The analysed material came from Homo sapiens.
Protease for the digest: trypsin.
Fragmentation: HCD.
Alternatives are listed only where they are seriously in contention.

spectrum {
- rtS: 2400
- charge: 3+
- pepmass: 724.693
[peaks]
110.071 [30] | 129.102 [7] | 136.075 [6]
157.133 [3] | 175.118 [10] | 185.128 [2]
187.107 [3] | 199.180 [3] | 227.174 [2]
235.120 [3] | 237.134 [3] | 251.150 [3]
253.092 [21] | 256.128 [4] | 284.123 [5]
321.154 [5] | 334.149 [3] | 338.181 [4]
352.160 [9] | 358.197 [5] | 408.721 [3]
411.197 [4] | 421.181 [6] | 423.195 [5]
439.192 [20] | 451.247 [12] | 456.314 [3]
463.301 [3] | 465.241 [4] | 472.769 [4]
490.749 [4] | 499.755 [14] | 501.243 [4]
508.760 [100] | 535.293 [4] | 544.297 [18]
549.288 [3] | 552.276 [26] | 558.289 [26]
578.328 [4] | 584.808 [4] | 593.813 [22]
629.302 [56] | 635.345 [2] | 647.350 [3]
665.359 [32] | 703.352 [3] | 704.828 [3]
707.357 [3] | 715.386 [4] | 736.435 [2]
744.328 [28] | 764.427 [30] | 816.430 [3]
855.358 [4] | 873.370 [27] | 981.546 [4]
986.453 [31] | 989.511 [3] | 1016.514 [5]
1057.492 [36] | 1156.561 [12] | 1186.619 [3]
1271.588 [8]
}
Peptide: (ac)-GTTHLLVHDVALEDAGYYR
Assignment confidence: confident, 99%
Chemical formula: C97H146N26O31; Intensity explained: 88%; Protein match: Interleukin-1 receptor type 2 (IL1R2, P27930); Position in protein: 188-206; Measured neutral mass: 2171.057 Da
Fragment ions: 110.071 -> Imm-H, 136.075 -> Imm-Y, 157.133 -> int(AL-CO), 175.118 -> y1, 185.128 -> int(AL), 199.180 -> int(LL-CO), 227.174 -> int(LL), 237.134 -> int(VH), 251.150 -> int(HL), 253.092 -> int(HD), 284.123 -> b3-H2O, 321.154 -> y2-NH3, 338.181 -> y2, 352.160 -> int(VHD), 411.197 -> a4, 421.181 -> b4-H2O, 423.195 -> int(HDVA), 439.192 -> b4, 451.247 -> b8++, 463.301 -> int(HLLV), 465.241 -> int(LVHD), 499.755 -> b9-H2O++, 501.243 -> y3, 508.760 -> b9++, 549.288 -> b10-H2O++, 552.276 -> b5, 558.289 -> b10++, 584.808 -> b11-H2O++, 593.813 -> b11++, 629.302 -> y5, 647.350 -> b6-H2O, 665.359 -> b6, 704.828 -> y12++, 736.435 -> a7, 744.328 -> y6, 764.427 -> b7, 855.358 -> y7-H2O, 873.370 -> y7, 986.453 -> y8, 1016.514 -> b9, 1057.492 -> y9, 1156.561 -> y10, 1186.619 -> b11, 1271.588 -> y11